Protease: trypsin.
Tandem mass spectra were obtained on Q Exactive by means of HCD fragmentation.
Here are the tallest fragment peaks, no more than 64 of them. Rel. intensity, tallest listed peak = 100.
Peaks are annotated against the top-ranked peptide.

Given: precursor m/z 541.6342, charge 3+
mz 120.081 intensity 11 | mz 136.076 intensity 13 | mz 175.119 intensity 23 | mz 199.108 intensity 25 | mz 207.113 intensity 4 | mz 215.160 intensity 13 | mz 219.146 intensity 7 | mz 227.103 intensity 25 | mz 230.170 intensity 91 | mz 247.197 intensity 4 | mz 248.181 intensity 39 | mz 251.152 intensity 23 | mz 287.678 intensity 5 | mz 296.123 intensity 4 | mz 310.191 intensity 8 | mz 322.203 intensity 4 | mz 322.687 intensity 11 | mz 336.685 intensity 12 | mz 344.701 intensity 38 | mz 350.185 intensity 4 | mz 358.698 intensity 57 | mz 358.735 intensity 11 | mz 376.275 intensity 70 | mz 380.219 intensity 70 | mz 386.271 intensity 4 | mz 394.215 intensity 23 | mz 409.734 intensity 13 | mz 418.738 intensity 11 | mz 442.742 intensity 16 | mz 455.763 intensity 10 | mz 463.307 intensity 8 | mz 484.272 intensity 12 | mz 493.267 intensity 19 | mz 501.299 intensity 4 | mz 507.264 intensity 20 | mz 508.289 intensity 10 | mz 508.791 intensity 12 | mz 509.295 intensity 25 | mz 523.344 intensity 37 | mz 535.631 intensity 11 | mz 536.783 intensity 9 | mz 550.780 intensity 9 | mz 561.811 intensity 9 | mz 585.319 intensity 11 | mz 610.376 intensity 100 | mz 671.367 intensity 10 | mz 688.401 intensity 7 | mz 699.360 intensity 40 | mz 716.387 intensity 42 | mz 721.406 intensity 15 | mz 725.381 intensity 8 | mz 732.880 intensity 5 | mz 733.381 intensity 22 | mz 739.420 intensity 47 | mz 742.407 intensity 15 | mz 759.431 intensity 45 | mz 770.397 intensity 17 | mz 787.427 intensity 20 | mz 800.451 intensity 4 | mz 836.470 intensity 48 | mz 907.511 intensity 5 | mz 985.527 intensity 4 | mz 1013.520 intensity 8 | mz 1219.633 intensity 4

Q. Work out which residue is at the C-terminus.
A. That is lysine (K).

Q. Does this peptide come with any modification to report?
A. Yes; a TMT 6/10/11-plex tag on the N-terminus and a TMT 6/10/11-plex tag on K10.

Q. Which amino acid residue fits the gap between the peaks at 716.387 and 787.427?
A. Delta = 71.040; match: alanine (A) (residue mass 71.037).

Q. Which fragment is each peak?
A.
mz,ion
120.081,imm. F
199.108,internal PE-CO
227.103,internal PE
230.170,intact tag
251.152,b2^2
350.185,b4-NH3^2
358.698,b4^2
376.275,y1
386.271,b1
394.215,b5^2
409.734,y5-H2O^2
418.738,y5^2
442.742,b6^2
484.272,b2-NH3
501.299,b2
507.264,b7^2
523.344,y2
535.631,parent-H2O^3
550.780,b8^2
585.319,b3-NH3
610.376,y3
699.360,b4-NH3
716.387,b4
721.406,y4-H2O
739.420,y4
759.431,a5
770.397,b5-NH3
787.427,b5
836.470,y5
907.511,y6
985.527,a7
1013.520,b7

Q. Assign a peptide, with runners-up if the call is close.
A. (tmt)-RDTNAPESFK(tmt)
Assignment confidence: confident
Next best: none found

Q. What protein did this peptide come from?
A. Thyroid receptor-interacting protein 11 (TRIP11, Q15643), residues 1897 to 1906.

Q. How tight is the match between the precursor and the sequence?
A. -1.4 ppm, based on a calculated m/z of 541.6349.

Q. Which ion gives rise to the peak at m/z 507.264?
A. m/z 507.264 corresponds to b7^2, i.e. the first 7 residues (RDTNAPE), charge 2+.

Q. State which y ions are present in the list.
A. y1, y2, y3, y4, y5 and y6.